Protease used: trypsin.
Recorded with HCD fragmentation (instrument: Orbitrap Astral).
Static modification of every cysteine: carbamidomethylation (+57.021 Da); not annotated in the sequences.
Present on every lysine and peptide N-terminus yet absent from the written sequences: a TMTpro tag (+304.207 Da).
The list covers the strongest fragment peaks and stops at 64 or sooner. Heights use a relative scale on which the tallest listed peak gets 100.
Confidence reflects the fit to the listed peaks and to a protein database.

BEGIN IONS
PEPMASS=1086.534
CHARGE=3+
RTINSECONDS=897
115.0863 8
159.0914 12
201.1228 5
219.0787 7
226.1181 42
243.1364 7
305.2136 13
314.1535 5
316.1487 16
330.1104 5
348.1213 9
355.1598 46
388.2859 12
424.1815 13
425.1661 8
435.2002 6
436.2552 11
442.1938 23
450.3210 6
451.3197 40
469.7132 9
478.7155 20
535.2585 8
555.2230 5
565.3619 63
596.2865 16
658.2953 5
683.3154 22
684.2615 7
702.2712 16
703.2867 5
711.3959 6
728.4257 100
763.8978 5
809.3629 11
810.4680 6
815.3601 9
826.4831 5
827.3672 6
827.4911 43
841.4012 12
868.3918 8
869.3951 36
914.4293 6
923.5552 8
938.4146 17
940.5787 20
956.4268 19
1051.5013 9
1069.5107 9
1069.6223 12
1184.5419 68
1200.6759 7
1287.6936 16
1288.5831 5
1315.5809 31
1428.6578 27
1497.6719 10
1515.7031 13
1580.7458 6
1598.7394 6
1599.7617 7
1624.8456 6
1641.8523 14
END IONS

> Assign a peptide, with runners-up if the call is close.
MCSWSLDMLSTPQESMELVYNK
Posterior probability: 0.99
Lower-ranked matches: nothing close

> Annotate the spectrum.
451.3197 (y1), 565.3619 (y2), 728.4257 (y3), 827.4911 (y4), 940.5787 (y5), 1069.6223 (y6), 1200.6759 (y7), 1287.6936 (y8), 1641.8523 (y11), 436.2552 (b1), 596.2865 (b2), 683.3154 (b3), 869.3951 (b4), 956.4268 (b5), 1069.5107 (b6), 1184.5419 (b7), 1315.5809 (b8), 1428.6578 (b9), 1515.7031 (b10), 711.3959 (y3-NH3), 810.4680 (y4-NH3), 923.5552 (y5-NH3), 763.8978 (y10-H2O²⁺), 938.4146 (b5-H2O), 1051.5013 (b6-H2O), 1497.6719 (b10-H2O), 1598.7394 (b11-H2O), 841.4012 (a4), 201.1228 (int(SL)), 219.0787 (int(SM)), 226.1181 (int(PQ)), 316.1487 (int(SLD)), 330.1104 (int(ESM-H2O)), 348.1213 (int(ESM)), 355.1598 (int(PQE)), 442.1938 (int(PQES)), 702.2712 (int(PQESME)), 159.0914 (immonium W), 305.2136 (whole tag)

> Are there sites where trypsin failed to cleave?
It has none.

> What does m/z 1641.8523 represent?
For m/z 1641.8523, the assignment is y11: the last 11 residues (PQESMELVYNK), charge 1+.

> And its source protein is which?
Cytoplasmic dynein 1 intermediate chain 1 (DYNC1I1, O14576), residues 415 to 436.

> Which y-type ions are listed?
y1, y2, y3, y4, y5, y6, y7, y8 and y11.